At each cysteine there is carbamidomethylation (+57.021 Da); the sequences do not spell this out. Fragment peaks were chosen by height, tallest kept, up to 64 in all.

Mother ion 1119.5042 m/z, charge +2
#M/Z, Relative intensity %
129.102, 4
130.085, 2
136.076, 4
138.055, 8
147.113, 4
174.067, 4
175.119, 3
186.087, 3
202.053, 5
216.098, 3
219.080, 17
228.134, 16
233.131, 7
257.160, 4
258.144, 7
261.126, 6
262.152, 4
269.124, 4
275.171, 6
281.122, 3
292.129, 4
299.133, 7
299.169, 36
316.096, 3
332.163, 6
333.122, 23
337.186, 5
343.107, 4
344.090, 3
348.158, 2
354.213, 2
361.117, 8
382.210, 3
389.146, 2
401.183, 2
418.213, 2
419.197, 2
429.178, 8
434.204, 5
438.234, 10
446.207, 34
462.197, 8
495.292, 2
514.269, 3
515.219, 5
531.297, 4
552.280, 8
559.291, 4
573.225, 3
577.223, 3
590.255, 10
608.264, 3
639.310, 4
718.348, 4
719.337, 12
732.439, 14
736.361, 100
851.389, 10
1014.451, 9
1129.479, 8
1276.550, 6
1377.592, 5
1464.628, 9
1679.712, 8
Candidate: INAM(ox)ISQSTFDYDPSNYQK - 0.99
Formula: C97H144N24O35S
Calculated monoisotopic mass: 2236.9947 Da
Share of listed intensity explained: 82%
Backbone bonds with an ion: 16 of 18
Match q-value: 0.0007
Neutral mass: 2236.994 Da
Order not shown by the fragments: I1-N2, S6-Q7
Peak labels:
129.102 y1-H2O
130.085 y1-NH3
136.076 imm(Y)
147.113 y1
186.087 NA internal
216.098 SQ internal
219.080 AM(ox) internal
228.134 b2
233.131 M(ox)I-CO internal
257.160 y2-H2O
258.144 y2-NH3
261.126 M(ox)I internal
275.171 y2
281.122 PSN-H2O internal
292.129 YQ internal
299.133 PSN internal
299.169 b3
332.163 AM(ox)I internal
333.122 NAM(ox) internal
348.158 M(ox)IS internal
382.210 b4-CH4SO
418.213 a4
419.197 AM(ox)IS internal
429.178 b4-NH3
438.234 y3
446.207 b4
462.197 PSNY internal
495.292 b5-CH4SO
531.297 a5
552.280 y4
559.291 b5
590.255 PSNYQ internal
639.310 y5
718.348 y6-H2O
719.337 y6-NH3
736.361 y6
851.389 y7
1014.451 y8
1129.479 y9
1276.550 y10
1377.592 y11
1464.628 y12
1679.712 y14

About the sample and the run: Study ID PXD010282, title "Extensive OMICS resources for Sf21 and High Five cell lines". The study covers Spodoptera frugiperda and Trichoplusia ni. enzyme=trypsin. Fragment peaks have been charge-reduced to 1+ wherever their charge could be determined.